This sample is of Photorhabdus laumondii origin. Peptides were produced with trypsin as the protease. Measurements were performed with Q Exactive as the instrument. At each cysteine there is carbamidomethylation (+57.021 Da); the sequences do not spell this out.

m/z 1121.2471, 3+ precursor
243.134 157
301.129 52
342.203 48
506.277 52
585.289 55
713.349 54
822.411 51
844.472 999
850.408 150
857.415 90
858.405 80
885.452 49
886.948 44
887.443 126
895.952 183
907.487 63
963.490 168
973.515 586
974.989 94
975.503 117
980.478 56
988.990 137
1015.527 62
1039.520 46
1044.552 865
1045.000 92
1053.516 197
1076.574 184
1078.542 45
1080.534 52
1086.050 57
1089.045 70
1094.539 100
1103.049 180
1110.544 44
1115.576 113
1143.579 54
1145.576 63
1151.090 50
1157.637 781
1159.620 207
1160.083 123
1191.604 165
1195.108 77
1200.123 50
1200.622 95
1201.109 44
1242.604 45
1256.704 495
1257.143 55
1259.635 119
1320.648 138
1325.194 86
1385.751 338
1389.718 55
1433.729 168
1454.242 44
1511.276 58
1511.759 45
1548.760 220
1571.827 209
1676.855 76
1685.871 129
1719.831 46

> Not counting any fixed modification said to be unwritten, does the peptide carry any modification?
The answer is no.

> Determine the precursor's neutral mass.
With 1.00728 as the proton mass, (m/z − 1.00728) × 3 = 3360.719 Da.

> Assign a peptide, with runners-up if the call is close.
LEVNEQHLLDELDKNWEVLAEPIQTVMR - 99%

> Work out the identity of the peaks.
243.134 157 b2
301.129 52 NW internal
342.203 48 b3
506.277 52 y4
585.289 55 b5
713.349 54 b6
822.411 51 a7
844.472 999 y7
850.408 150 b7
857.415 90 ?
858.405 80 ?
885.452 49 ?
886.948 44 b15-H2O++
887.443 126 b15-NH3++
895.952 183 b15++
907.487 63 y15++
963.490 168 b8
973.515 586 y8
974.989 94 ?
975.503 117 ?
980.478 56 b16-NH3++
988.990 137 b16++
1015.527 62 ?
1039.520 46 ?
1044.552 865 y9
1045.000 92 b17-NH3++
1053.516 197 b17++
1076.574 184 b9
1078.542 45 ?
1080.534 52 ?
1086.050 57 ?
1089.045 70 ?
1094.539 100 b18-NH3++
1103.049 180 b18++
1110.544 44 ?
1115.576 113 prec-NH3+++
1143.579 54 y19++
1145.576 63 ?
1151.090 50 ?
1157.637 781 y10
1159.620 207 ?
1160.083 123 ?
1191.604 165 b10
1195.108 77 b20++
1200.123 50 y20++
1200.622 95 y20++ 13C
1201.109 44 y20++ 13C2
1242.604 45 ?
1256.704 495 y11
1257.143 55 ?
1259.635 119 b21++
1320.648 138 b11
1325.194 86 y22++
1385.751 338 y12
1389.718 55 ?
1433.729 168 b12
1454.242 44 ?
1511.276 58 ?
1511.759 45 ?
1548.760 220 b13
1571.827 209 y13
1676.855 76 b14
1685.871 129 y14
1719.831 46 ?

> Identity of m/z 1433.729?
The m/z 1433.729 peak is b12, meaning the first 12 residues (LEVNEQHLLDEL), charge 1+.

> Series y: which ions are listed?
y4, y7, y8, y9, y10, y11, y12, y13, y14, y15, y19, y20 and y22.

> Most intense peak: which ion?
Identity of m/z 844.472: y7 - the last 7 residues (PIQTVMR), charge 1+.